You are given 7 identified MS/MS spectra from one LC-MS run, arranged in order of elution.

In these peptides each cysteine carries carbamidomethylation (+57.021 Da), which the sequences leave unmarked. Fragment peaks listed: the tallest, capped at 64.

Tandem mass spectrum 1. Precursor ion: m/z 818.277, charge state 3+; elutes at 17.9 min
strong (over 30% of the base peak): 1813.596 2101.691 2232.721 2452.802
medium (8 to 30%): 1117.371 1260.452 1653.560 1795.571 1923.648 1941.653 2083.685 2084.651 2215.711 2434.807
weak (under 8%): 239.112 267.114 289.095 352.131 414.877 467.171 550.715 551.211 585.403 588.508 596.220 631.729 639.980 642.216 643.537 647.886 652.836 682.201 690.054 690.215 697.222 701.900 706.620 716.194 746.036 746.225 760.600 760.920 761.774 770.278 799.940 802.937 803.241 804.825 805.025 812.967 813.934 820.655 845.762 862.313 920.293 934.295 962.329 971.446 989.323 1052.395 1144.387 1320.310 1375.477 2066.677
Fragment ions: [(2101.691, "y15"), (2232.721, "y16"), (2452.802, "precursor"), (1813.596, "y13"), (1941.653, "y14"), (1653.560, "y12"), (2215.711, "y16-17"), (2084.651, "y15-17"), (1923.648, "y14-18"), (1260.452, "y9"), (2083.685, "y15-18"), (1795.571, "y13-18"), (962.329, "y14-18^2+"), (1375.477, "y10"), (596.220, "y4"), (862.313, "y6"), (467.171, "y3"), (551.211, "y8^2+ M+1"), (352.131, "b3"), (920.293, "b14-18^2+"), (239.112, "HT internal"), (550.715, "y8^2+"), (289.095, "CQ internal")]
Best match: GYMCQCDYDCHTHEECCK - 99%
Modifications: only the fixed ones
Bond coverage: 11 of 17
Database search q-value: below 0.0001
Neutral mass: 2451.809 Da

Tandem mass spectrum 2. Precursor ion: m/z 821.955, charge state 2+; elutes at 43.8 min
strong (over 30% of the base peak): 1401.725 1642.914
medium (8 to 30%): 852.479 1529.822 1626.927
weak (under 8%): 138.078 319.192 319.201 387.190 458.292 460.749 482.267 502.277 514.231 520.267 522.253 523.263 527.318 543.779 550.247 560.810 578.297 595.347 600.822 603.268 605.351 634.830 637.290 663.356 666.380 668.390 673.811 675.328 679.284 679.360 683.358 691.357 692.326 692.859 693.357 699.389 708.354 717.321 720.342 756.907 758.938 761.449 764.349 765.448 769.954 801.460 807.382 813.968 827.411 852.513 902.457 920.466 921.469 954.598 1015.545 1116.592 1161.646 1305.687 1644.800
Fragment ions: [(1401.725, "y13"), (1529.822, "y14"), (852.479, "y8"), (1015.545, "y9"), (595.347, "y5"), (1116.592, "y10"), (756.907, "y14-17^2+"), (765.448, "y7"), (693.357, "y13-17^2+ M+1"), (692.859, "y13-17^2+"), (550.247, "PSTTY internal"), (666.380, "y6"), (482.267, "y4"), (387.190, "PSTT internal"), (319.201, "y3"), (527.318, "b5"), (1161.646, "b11")]
Best match: LKPSTTYSVALYATK - 99%
Modifications: none
Bond coverage: 10 of 14
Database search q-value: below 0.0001
Neutral mass: 1641.895 Da

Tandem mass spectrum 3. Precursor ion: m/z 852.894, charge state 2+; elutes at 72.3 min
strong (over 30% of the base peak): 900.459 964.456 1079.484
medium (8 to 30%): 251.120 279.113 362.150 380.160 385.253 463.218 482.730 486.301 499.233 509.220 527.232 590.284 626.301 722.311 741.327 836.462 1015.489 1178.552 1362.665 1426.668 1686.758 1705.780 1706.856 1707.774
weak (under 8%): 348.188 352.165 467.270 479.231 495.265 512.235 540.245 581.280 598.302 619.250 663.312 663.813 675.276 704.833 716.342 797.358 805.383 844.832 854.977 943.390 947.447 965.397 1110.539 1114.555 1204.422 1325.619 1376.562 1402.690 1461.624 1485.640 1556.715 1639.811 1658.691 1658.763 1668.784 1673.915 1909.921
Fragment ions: [(964.456, "y8"), (1079.484, "y9"), (900.459, "y8-64"), (509.220, "b4-18"), (1015.489, "y9-64"), (380.160, "b3"), (1426.668, "y12"), (482.730, "y8^2+"), (251.120, "a2"), (362.150, "b3-18"), (499.233, "a4"), (626.301, "b5"), (1178.552, "y10"), (527.232, "b4"), (741.327, "b6"), (486.301, "y4"), (463.218, "TFVD internal"), (385.253, "y3"), (279.113, "b2"), (1362.665, "y12-64"), (1325.619, "y11"), (352.165, "a3"), (1556.715, "y13-17"), (348.188, "TFV internal"), (598.302, "a5"), (1114.555, "y10-64"), (663.813, "y11^2+ M+1"), (663.312, "y11^2+"), (540.245, "y9^2+"), (704.833, "y12-18^2+")]
Best match: MFTFVDPM[+15.9949]SM[+15.9949]TPLR - 99%
Modifications: oxidation on M8 and oxidation on M10
Bond coverage: 7 of 13
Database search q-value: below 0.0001
Neutral mass: 1703.773 Da

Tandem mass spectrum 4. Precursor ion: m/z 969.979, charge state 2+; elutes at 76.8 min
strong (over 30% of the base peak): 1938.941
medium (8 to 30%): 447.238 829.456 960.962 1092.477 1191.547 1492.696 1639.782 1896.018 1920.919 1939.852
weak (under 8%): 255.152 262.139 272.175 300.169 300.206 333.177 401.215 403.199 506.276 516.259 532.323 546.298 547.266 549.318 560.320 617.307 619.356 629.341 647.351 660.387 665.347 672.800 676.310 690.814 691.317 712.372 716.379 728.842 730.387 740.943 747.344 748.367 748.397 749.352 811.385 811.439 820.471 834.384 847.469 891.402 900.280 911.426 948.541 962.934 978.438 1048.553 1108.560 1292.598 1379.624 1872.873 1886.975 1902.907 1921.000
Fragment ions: [(1938.941, "precursor"), (1092.477, "y11"), (447.238, "b3"), (1639.782, "y16"), (1492.696, "y15"), (960.962, "precursor-18^2+"), (1191.547, "y12"), (829.456, "b7-18"), (891.402, "y9"), (978.438, "y10"), (1379.624, "y14"), (272.175, "a2"), (747.344, "y7"), (532.323, "a4"), (730.387, "b6-18"), (560.320, "b4"), (647.351, "b5"), (300.169, "b2"), (676.310, "y6"), (547.266, "y5"), (748.397, "b6"), (1292.598, "y13"), (619.356, "a5"), (834.384, "y8"), (629.341, "b5-18"), (847.469, "b7"), (1048.553, "b9"), (333.177, "y3"), (811.385, "y16-18^2+"), (262.139, "y2")]
Best match: WLFLSTVNSGSAEDVADK - 99%
Modifications: none
Bond coverage: 14 of 17
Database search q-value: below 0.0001
Neutral mass: 1937.943 Da

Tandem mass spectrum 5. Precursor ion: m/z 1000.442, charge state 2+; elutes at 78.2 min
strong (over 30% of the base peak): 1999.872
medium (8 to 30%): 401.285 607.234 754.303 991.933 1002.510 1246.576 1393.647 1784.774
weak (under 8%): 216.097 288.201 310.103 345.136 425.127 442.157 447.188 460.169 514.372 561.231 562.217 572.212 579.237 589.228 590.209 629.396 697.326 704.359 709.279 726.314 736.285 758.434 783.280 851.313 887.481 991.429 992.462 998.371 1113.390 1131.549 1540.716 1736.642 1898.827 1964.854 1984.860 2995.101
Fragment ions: [(1999.872, "precursor"), (1246.576, "y10"), (607.234, "b5"), (1393.647, "y11"), (1002.510, "y8"), (754.303, "b6"), (401.285, "y3"), (991.933, "precursor-17^2+"), (1784.774, "y14"), (579.237, "a5"), (736.285, "b6-18"), (1131.549, "y9"), (460.169, "b4"), (758.434, "y6"), (345.136, "b3"), (991.429, "precursor-18^2+"), (887.481, "y7"), (1540.716, "y12"), (590.209, "b5-17"), (851.313, "b7-18"), (514.372, "y4"), (998.371, "b8"), (1898.827, "y15"), (1113.390, "b9"), (288.201, "y2"), (629.396, "y5"), (697.326, "y11^2+"), (442.157, "b4-18"), (589.228, "b5-18"), (216.097, "b2")]
Best match: TNEDFFDEDEEDIIIR - 99%
Modifications: none
Bond coverage: 14 of 15
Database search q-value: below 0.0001
Neutral mass: 1998.869 Da

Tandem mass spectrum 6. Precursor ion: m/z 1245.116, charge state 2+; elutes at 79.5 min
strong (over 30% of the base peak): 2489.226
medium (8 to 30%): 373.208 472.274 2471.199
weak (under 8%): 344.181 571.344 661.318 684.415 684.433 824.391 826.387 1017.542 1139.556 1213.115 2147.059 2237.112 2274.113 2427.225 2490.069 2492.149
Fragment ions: [(2489.226, "precursor"), (373.208, "y3"), (472.274, "y4"), (571.344, "y5"), (824.391, "b7"), (1213.115, "precursor-64^2+"), (344.181, "b3"), (661.318, "b6"), (684.433, "y6")]
Best match: TIEIGM[+15.9949]YTGYNTLNM[+15.9949]ALVVPEK - 90%
Modifications: oxidation on M6 and oxidation on M15
Bond coverage: 7 of 21
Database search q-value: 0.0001
Neutral mass: 2488.217 Da

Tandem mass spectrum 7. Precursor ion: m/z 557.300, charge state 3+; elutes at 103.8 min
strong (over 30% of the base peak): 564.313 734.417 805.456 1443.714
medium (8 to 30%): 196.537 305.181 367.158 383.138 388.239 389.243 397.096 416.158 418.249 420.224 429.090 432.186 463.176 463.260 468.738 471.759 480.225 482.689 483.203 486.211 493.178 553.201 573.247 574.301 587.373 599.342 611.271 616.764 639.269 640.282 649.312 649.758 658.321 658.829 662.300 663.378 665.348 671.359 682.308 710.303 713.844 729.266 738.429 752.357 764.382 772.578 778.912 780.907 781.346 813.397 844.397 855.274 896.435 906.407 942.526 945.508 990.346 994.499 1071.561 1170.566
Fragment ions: [(734.417, "y6"), (1443.714, "y12"), (805.456, "y7"), (564.313, "y4"), (663.378, "y5"), (649.312, "y11-18^2+"), (942.526, "y8"), (713.844, "y12-17^2+"), (468.738, "b8^2+"), (471.759, "y8^2+"), (599.342, "b5"), (658.829, "y11^2+ M+1"), (658.321, "y11^2+"), (778.912, "y13^2+"), (1071.561, "y9")]
Best match: LLKEDEHAAVFLER - 99%
Modifications: none
Bond coverage: 9 of 13
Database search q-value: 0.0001
Neutral mass: 1668.878 Da

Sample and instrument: For digestion, trypsin was used. Data were collected on timsTOF Pro.